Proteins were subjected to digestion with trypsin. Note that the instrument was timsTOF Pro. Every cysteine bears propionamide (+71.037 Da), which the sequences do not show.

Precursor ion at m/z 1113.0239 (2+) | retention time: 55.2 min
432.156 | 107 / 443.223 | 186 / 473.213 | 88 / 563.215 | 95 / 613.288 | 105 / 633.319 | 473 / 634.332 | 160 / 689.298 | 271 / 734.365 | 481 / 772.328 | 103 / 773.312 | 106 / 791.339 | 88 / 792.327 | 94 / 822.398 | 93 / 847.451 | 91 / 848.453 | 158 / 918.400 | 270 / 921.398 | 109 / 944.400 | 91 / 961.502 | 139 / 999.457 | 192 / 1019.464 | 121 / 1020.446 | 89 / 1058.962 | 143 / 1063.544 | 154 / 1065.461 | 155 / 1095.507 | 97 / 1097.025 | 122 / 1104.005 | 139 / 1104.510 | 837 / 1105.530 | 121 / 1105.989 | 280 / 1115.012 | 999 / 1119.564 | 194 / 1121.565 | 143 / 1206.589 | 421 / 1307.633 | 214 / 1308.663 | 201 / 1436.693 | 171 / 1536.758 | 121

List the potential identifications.
NISQDMTQTSGTNLTSEELR, almost certain

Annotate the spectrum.
  443.223 b4
  633.319 y5
  689.298 b6
  734.365 y6
  772.328 b7-H2O
  773.312 b7-NH3
  847.451 y7
  918.400 b8
  961.502 y8
  999.457 y18 2+
  1019.464 b9
  1104.005 parent-H2O 2+
  1104.510 parent-NH3 2+
  1119.564 y10
  1206.589 y11
  1307.633 y12
  1536.758 y14